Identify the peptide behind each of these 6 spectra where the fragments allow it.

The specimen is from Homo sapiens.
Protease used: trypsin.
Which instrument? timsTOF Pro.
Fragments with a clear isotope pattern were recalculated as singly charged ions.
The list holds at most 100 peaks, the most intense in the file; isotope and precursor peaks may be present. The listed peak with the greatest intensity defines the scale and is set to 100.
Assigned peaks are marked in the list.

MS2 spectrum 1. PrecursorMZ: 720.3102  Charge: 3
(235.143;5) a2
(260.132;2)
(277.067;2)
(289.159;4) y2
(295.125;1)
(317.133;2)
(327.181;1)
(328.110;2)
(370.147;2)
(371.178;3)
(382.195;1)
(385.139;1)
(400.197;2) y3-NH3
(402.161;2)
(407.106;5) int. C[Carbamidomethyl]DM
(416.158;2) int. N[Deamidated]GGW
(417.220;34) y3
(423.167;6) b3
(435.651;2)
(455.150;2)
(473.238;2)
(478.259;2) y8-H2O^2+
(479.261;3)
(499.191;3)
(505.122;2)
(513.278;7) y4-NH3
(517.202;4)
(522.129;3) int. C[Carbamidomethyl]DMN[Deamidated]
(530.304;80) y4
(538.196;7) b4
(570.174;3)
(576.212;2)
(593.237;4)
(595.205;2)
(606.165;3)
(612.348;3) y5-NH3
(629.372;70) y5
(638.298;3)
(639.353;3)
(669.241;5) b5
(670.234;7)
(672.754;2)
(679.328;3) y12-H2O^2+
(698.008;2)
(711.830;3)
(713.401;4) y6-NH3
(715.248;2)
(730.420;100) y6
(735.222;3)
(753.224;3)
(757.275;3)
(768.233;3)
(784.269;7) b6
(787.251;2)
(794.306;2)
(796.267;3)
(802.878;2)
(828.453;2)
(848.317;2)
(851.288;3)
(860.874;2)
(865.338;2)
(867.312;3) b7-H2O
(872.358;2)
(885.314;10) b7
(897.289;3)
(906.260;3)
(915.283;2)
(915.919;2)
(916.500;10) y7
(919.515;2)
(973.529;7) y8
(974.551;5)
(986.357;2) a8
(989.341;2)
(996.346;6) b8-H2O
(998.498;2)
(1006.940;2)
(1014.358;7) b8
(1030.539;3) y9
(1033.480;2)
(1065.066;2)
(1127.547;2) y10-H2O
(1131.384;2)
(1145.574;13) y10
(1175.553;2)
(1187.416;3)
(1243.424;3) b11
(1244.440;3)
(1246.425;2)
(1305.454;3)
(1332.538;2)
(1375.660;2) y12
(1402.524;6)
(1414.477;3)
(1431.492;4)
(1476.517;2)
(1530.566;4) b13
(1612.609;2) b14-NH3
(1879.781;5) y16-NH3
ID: VYC[Carbamidomethyl]DMN[Deamidated]TEN[Deamidated]GGWTVIQNR [0.98]
Source protein: Fibrinogen beta chain (FGB, P02675)
Protein positions: 268-285
Order not fixed by the main ion series: V1-C3, N17-R18

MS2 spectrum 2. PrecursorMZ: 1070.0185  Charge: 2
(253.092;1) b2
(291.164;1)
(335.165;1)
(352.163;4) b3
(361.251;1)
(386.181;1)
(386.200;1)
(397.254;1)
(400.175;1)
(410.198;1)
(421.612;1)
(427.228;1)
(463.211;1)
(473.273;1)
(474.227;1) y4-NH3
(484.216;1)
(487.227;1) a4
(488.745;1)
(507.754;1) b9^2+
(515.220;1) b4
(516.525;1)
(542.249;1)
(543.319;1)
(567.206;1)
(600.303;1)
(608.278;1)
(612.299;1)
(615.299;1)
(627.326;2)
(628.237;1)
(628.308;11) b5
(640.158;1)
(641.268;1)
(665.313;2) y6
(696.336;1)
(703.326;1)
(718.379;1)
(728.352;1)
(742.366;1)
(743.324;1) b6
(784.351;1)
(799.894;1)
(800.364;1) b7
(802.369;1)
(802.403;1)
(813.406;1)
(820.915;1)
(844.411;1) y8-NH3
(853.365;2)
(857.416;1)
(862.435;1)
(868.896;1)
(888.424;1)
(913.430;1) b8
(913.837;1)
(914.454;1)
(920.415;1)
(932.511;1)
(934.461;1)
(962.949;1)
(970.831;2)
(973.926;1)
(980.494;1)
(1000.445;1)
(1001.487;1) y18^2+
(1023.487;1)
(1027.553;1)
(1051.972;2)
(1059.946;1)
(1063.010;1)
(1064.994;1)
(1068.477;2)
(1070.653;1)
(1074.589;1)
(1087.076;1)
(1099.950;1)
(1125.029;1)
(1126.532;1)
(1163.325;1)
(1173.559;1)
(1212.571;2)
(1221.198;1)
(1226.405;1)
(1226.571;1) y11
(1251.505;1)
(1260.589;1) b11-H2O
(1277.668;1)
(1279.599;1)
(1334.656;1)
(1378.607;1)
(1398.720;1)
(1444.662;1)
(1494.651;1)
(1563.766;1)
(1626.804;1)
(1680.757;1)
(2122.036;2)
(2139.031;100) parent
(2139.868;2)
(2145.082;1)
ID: HN[Deamidated]VYIN[Deamidated]GITYTPVSSTNEK [0.70]

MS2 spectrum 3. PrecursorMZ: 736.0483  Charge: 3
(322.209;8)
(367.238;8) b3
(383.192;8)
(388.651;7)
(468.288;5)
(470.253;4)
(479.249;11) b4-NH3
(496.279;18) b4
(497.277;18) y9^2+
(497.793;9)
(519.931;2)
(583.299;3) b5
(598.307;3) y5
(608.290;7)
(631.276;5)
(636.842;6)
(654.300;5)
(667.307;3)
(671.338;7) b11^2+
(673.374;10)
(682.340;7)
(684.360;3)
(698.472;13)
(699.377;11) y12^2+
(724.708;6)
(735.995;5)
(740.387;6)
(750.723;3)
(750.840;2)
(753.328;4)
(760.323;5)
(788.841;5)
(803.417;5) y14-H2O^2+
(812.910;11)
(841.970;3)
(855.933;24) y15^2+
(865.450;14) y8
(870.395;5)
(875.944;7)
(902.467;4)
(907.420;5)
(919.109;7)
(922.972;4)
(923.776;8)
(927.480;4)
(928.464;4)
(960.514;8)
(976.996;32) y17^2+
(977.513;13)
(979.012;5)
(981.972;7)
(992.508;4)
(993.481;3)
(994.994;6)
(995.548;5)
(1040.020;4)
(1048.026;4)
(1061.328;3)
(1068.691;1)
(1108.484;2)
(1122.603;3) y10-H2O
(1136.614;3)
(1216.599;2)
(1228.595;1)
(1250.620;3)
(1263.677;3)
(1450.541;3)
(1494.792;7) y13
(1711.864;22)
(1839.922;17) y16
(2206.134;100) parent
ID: [Delta:H(2)C(2)]-INLESEPQEFKPIGTAHNR [0.85]
Order not fixed by the main ion series: I1-N2, Q8-F10, P12-G14, T15-R19

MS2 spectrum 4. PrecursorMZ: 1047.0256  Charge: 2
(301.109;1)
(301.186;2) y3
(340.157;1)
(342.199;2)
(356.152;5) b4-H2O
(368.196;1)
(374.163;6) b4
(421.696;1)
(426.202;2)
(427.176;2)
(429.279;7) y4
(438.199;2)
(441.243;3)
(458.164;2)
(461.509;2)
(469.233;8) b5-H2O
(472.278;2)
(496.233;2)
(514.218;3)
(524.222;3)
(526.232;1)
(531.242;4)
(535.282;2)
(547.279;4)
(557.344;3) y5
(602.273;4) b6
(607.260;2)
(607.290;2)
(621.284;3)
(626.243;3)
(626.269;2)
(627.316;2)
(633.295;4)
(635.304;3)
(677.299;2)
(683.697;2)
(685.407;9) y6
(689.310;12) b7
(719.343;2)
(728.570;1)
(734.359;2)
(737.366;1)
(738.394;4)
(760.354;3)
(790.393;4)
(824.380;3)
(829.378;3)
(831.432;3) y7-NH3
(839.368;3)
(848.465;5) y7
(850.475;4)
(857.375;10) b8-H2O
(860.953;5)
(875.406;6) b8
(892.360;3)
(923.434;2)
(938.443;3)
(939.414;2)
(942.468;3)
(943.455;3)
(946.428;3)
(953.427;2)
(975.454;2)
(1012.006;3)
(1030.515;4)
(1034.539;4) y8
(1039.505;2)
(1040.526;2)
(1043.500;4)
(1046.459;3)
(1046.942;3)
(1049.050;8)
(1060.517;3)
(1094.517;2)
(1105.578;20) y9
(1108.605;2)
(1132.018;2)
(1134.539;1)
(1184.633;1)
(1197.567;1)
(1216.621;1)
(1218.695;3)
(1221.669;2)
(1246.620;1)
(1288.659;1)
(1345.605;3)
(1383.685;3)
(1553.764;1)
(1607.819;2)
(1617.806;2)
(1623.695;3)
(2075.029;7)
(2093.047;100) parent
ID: ASQSIS[Formyl]SWLAWYQQKPGK [0.75]; ASQSISS[Formyl]WLAWYQQKPGK [0.10]
Positional isomers that this scan does not fully resolve.
Source protein: Immunoglobulin kappa variable 1-5 (IGKV1-5, P01602)
Protein positions: 47-64

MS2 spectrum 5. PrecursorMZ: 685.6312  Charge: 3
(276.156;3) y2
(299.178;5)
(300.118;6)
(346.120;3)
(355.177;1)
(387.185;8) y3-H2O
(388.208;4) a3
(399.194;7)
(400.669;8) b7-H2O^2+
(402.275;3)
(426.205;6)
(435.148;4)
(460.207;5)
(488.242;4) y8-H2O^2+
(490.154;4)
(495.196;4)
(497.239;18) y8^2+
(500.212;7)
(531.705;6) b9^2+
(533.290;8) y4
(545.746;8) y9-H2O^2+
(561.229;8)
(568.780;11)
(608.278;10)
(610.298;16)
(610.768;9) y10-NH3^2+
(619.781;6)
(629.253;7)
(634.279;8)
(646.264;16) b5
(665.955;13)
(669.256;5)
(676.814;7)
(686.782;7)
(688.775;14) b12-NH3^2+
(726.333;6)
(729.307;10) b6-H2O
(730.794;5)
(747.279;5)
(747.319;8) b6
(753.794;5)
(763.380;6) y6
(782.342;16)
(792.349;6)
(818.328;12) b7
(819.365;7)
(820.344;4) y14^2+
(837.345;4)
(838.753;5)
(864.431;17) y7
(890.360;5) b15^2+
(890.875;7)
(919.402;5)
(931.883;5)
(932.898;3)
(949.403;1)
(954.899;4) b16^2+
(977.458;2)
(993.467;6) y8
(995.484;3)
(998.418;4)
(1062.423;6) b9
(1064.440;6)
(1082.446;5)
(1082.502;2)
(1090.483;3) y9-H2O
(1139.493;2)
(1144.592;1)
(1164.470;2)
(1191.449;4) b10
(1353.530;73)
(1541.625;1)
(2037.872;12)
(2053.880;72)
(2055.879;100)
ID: RMQN[Deamidated]DTAEN[Deamidated]ETTEKEEK [0.90]; RMQ[Deamidated]NDTAEN[Deamidated]ETTEKEEK [0.05]
Positional isomers that this scan does not fully resolve.
Source protein: Caldesmon (CALD1, Q05682)
Protein positions: 136-152
Order not fixed by the main ion series: R1-Q3, N4-D5, E8-N9, T12-E13, K14-E15

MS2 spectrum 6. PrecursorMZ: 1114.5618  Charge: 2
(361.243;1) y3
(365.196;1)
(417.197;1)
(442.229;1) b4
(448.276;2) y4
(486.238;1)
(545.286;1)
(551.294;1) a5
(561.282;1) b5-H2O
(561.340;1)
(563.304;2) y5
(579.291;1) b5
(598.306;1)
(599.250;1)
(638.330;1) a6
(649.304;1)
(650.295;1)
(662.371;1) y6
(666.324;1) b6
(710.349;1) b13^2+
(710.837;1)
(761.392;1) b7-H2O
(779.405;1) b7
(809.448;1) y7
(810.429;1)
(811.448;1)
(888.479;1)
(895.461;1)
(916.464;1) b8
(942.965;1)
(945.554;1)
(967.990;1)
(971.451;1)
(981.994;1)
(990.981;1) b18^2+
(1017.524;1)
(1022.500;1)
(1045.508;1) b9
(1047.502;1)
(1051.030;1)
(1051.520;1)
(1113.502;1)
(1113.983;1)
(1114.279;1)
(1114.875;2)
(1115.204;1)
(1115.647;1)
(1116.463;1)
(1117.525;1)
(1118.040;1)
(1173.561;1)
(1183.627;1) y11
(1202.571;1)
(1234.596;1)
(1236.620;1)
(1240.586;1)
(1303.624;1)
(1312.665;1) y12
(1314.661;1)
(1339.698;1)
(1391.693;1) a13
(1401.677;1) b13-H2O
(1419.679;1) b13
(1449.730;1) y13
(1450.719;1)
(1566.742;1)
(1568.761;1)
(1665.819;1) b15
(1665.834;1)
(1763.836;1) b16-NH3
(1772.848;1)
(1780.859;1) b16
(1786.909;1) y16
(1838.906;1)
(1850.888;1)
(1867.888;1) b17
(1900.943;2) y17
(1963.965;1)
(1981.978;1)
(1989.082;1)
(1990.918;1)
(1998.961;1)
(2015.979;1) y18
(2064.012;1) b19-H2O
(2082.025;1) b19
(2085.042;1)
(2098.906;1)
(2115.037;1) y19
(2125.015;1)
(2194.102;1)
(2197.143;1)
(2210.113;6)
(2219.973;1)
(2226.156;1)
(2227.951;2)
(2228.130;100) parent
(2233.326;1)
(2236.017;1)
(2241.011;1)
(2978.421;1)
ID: LVS[Formyl]NHSLHETSSVFVDSLTK [0.30]; [Formyl]-LVSNHSLHETSSVFVDSLTK [0.05]
Positional isomers that this scan does not fully resolve.